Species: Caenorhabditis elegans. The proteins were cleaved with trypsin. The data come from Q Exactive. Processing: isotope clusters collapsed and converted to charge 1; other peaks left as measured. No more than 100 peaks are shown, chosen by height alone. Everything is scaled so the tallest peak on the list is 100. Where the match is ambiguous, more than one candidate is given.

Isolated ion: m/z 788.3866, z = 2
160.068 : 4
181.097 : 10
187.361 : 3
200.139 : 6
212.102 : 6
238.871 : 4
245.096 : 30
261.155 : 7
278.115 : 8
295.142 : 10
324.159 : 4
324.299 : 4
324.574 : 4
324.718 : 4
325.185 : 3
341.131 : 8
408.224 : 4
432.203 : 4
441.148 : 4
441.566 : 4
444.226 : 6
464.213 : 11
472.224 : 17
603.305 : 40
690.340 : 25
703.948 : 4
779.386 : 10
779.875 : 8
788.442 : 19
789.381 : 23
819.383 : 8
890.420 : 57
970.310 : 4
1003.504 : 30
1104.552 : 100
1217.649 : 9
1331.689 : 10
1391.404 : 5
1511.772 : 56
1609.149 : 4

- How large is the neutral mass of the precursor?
  It is 1574.759 Da, since (m/z − 1.00728) × 2 gives that value.

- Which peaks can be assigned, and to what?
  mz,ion
181.097,b2-64
212.102,internal PN
245.096,b2
261.155,y2
295.142,b3-64
325.185,internal PNI
341.131,b3-18
408.224,b4-64
444.226,a4
472.224,b4
603.305,y6
690.340,y7
779.386,precursor-18^2
779.875,precursor-17^2
819.383,y8
890.420,y9
1003.504,y10
1104.552,y11
1331.689,y13

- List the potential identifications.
  M[Oxidation]PNITLAESPSGTNK
Estimated probability: 99%

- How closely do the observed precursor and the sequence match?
  The calculated m/z comes out at 788.3878, for an error of -1.5 ppm.